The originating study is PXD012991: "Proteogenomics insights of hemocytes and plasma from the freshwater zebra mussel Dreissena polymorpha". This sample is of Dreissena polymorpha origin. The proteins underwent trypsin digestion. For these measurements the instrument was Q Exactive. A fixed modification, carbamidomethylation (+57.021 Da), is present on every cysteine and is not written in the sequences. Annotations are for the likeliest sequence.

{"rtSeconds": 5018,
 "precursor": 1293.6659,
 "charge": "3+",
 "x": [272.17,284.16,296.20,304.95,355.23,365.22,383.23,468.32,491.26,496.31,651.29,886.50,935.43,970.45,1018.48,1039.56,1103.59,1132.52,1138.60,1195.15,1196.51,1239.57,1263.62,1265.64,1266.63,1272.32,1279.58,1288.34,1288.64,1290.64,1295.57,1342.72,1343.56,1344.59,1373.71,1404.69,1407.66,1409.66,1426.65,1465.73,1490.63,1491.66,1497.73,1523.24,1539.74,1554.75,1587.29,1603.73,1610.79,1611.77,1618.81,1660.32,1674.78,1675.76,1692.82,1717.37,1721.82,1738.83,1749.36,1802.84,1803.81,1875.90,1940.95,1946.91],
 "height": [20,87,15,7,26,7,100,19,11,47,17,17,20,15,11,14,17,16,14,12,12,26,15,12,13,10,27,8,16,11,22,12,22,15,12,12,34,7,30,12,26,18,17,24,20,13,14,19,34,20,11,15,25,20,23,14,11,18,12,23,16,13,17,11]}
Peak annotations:
y5	491.26
y6	651.29
y9	935.43
y11	1196.51
y13	1490.63
y14	1603.73
y15	1674.78
y16	1802.84
y17^2+	970.45
y28^2+	1554.75
y29^2+	1618.81
b3	284.16
b4	383.23
b5	496.31
b8	886.50
b21^2+	1138.60
b22^2+	1195.15
y10-CH4SO	1018.48
y11-CH4SO	1132.52
y12-CH4SO	1279.58
y13-CH4SO	1426.65
y14-CH4SO	1539.74
y16-CH4SO	1738.83
y17-CH4SO	1875.90
b4-H2O	365.22
a4	355.23
a5	468.32
p-CH4SO^3+	1272.32
int. PVV	296.20
Potential peptides:
* SPVVIFKDADLDKVVELAHQALFFNM(ox)GQVCTAGSR | highly likely, 90%
Formula: C172H272N46O52S2
Explained intensity: 54%
Backbone bonds with an ion: 15 of 34
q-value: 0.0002
Precursor neutral mass: 3877.976 Da
Order not shown by the fragments: S1-V3, A9-A18, N25-M26, G27-V29, T31-R35